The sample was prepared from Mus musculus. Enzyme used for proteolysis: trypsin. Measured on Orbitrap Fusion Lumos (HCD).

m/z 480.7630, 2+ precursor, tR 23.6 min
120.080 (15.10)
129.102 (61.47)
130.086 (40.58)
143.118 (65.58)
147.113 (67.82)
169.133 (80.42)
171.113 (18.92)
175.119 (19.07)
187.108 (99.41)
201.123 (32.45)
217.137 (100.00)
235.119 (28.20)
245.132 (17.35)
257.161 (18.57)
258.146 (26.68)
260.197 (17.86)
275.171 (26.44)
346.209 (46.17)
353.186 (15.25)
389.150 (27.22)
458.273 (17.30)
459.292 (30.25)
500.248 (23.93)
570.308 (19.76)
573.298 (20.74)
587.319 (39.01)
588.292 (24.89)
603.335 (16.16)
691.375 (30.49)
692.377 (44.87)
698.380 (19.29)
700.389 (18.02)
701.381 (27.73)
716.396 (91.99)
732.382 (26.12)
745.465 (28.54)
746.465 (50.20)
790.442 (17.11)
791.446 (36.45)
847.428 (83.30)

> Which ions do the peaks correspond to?
y1-H2O+	129.102
y1-NH3+	130.086
y1+	147.113
a2+	217.137
b2+	245.132
y2-H2O+	257.161
y2-NH3+	258.146
y2+	275.171
y3+	346.209
int MEQ	389.150
y4+	459.292
y6-H2O+	698.380
y6+	716.396
y7+	847.428

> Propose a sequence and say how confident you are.
IMEQIAQK
Reliability: 99%
Other contenders: none close